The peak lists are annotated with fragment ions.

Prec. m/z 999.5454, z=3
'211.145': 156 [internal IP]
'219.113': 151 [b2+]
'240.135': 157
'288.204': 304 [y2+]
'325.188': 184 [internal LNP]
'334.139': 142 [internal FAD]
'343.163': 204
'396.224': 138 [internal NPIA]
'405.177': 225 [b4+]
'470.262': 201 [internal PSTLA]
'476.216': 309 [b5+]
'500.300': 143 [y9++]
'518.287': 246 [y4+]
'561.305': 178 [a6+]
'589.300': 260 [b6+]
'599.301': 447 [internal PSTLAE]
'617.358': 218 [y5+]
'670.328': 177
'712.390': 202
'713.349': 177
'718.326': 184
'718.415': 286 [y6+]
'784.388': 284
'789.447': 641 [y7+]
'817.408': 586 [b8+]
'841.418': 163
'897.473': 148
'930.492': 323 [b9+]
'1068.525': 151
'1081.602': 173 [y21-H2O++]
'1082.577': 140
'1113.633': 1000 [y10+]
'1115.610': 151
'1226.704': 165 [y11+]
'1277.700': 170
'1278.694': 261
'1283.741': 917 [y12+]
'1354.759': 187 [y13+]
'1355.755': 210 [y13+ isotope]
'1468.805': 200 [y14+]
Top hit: AFADALEVIPSTLAENAGLNPIATVTELR
Confidence: confident, 99%
Molecular formula: C133H218N34O44
Share of listed intensity explained: 76%
Cleavages seen: 17 of 28
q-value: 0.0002
Measured neutral mass: 2995.614 Da
Order not shown by the fragments: A1-F2, A3-D4, E7-V8, P10-E15, P21-I22, T26-E27, L28-R29

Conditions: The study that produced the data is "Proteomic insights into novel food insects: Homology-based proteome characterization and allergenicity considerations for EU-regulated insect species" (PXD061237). The digestion used trypsin. Mass spectrometer used: Q Exactive HF.